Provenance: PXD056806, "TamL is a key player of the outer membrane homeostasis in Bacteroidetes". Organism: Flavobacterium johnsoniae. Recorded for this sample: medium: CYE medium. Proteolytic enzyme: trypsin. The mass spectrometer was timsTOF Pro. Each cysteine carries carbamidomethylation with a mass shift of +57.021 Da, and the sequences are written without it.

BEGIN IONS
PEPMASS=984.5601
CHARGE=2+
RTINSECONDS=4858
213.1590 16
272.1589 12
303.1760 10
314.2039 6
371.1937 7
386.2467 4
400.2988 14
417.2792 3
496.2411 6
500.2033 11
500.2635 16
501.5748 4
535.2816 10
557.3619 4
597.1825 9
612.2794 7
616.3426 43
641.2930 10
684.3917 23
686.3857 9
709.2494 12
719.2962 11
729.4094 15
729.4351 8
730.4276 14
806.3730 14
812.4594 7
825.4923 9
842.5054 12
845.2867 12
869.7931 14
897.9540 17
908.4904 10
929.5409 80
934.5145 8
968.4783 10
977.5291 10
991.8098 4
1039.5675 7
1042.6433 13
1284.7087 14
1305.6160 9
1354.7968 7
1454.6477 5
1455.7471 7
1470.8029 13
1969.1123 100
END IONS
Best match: LSLLAGEQNLSLLQALER
Conf.: 0.99
Error: +0.3 ppm
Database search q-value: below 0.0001
Protein: DNA 3'-5' helicase (SAMN05444388_11650, A0A1M5V8W7)
Observed mass: 1967.106 Da
Order not fixed by the main ion series: L1-L3, L4-A5, G6-E7, Q14-R18
Marked peaks: 314.2039: b3, 371.1937: internal LAGE, 616.3426: y5, 684.3917: b7, 729.4351: y6, 812.4594: b8, 825.4923: y7-NH3, 842.5054: y7, 908.4904: b9-H2O, 929.5409: y8, 1039.5675: b10, 1042.6433: y9, 1284.7087: y11, 1470.8029: y13